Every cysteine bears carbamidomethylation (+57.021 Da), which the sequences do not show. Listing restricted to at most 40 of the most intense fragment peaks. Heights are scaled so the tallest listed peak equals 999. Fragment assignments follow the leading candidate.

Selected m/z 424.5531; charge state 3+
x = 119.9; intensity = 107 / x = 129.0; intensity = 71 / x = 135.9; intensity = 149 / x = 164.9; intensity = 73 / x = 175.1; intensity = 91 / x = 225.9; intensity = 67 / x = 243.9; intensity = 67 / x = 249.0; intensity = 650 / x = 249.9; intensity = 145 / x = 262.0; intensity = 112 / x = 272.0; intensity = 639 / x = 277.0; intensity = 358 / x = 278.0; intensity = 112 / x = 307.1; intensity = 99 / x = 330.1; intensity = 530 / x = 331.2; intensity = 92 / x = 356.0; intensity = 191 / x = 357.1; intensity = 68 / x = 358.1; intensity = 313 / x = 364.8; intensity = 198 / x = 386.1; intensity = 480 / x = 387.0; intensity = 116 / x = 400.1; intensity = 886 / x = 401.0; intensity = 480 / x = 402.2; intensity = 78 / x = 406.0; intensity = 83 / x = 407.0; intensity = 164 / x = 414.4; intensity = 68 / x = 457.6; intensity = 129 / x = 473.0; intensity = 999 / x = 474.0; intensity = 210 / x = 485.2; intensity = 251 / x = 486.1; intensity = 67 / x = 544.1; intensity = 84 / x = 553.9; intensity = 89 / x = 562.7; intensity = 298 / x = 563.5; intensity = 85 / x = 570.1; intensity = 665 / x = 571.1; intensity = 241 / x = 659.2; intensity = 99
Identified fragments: 119.9 [imm. F], 175.1 [y1], 272.0 [y2], 307.1 [y5²⁺], 330.1 [a3 or b6²⁺], 358.1 [b3], 364.8 [y6²⁺], 386.1 [y3], 387.0 [y3 13C], 400.1 [y7²⁺], 457.6 [y8²⁺], 473.0 [b4], 474.0 [b4 13C], 485.2 [y4], 486.1 [y4 13C], 544.1 [b5], 562.7 [y10²⁺], 659.2 [b6]
Likeliest peptide: FN(-17.03)IDADKVNPR
Probability correct: 70%
Competing matches: another sequence or form 30%
Measured neutral mass: 1270.637 Da

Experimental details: Source organism: Escherichia coli. The digest was prepared with trypsin. MS/MS on LTQ Orbitrap Elite, fragmentation by CID. The fragment scans are low resolution (about ±0.5 m/z).